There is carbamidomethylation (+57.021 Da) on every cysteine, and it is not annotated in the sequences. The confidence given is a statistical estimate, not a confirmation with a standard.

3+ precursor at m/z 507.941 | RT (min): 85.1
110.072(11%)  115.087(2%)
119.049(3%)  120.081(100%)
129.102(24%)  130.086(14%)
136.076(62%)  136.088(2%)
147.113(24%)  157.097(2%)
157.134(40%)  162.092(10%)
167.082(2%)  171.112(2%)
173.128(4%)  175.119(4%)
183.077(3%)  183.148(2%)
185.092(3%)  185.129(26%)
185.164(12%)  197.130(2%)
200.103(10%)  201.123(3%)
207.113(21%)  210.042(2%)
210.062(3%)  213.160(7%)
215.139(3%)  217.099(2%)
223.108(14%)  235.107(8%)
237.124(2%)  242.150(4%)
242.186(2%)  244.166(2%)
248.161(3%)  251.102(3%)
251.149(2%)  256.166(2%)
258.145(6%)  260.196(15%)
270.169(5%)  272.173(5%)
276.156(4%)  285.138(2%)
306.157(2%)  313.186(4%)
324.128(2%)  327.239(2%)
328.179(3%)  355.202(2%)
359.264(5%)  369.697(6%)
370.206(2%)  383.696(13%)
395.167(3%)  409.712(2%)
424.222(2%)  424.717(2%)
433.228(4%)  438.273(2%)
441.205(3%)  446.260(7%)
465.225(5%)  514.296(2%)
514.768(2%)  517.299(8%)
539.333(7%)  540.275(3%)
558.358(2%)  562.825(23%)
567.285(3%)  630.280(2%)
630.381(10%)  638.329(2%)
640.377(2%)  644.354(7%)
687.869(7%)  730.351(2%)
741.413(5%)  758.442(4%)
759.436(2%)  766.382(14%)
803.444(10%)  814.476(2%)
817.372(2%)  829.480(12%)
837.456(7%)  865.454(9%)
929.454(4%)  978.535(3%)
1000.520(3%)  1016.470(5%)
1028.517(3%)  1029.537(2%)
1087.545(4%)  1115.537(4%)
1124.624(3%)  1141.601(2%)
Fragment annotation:
- 120.081: F immonium
- 129.102: y1-H2O
- 130.086: y1-NH3
- 136.076: Y immonium
- 147.113: y1
- 185.164: internal VL-CO
- 200.103: internal AQ
- 207.113: a2
- 213.160: internal VL
- 217.099: b2-H2O
- 223.108: internal SY-CO
- 235.107: b2
- 242.186: y2-H2O
- 244.166: y4 2+
- 251.102: internal SY
- 260.196: y2
- 359.264: y3
- 514.296: y9 2+
- 558.358: y5
- 562.825: y10 2+
- 567.285: internal PTRPD
- 644.354: y11 2+
- 687.869: y12 2+
ID: FSYPTRPDAQVLK [firm]
Formula: C70H108N18O20
Monoisotopic mass: 1520.7987 Da
Matched intensity: 50%
Backbone bonds with an ion: 9 of 12
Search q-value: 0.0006
Precursor neutral mass: 1520.801 Da

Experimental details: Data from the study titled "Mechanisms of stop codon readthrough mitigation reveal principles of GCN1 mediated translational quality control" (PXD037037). Organisms in this study: Caenorhabditis elegans and Homo sapiens. Proteins were digested with trypsin. Mass spectrometer: Q Exactive HF. Fragmentation method: HCD.